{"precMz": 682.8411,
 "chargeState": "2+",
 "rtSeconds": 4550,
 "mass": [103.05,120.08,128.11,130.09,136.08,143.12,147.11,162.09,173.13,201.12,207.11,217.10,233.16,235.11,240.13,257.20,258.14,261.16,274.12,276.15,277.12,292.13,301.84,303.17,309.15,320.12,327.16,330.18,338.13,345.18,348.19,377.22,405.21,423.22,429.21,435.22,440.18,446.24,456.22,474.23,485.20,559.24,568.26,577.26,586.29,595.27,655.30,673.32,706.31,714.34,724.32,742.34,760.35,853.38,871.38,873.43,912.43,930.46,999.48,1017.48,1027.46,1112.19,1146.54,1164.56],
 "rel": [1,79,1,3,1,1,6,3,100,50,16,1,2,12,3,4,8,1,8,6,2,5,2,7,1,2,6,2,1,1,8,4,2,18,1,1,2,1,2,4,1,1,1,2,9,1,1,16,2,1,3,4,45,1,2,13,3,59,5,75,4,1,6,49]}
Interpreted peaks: Imm-F at 120.08; y1-NH3 at 130.09; Imm-Y at 136.08; y1 at 147.11; a2 at 173.13; b2 at 201.12; int FS-CO at 207.11; int FS-H2O at 217.10; int LF-CO at 233.16; int FS at 235.11; y2-H2O at 258.14; int LF at 261.16; int FSG-H2O at 274.12; y2 at 276.15; int FE at 277.12; int FSG at 292.13; int SSY-H2O at 320.12; b3-H2O at 330.18; int SSY at 338.13; int SGLS at 345.18; b3 at 348.19; y3-H2O at 405.21; y3 at 423.22; b4 at 435.22; int YFE at 440.18; b5-H2O at 474.23; int SSYF at 485.20; y4 at 586.29; y5-H2O at 655.30; y5 at 673.32; y6-H2O at 742.34; y6 at 760.35; y7 at 873.43; y8 at 930.46; y9-H2O at 999.48; y9 at 1017.48; y10-H2O at 1146.54; y10 at 1164.56
Proposed peptide: SLFSGLSSYFEK
Probability correct: 0.99
Mods: none; Precursor mass error: +1.2 ppm; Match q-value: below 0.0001; Residues the ladder does not order: S1-L2

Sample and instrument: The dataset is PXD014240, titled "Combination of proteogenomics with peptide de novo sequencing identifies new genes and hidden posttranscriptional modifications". Taxonomy: Sordaria macrospora. Conditions of this sample: strain: R19027 (wild type); genotype: wild type; genome: PRJNA391581; material: mycelium; time: 7 days; medium: BMM liquid medium; method: trypsin digestion, pH 8. Protein cleavage by trypsin.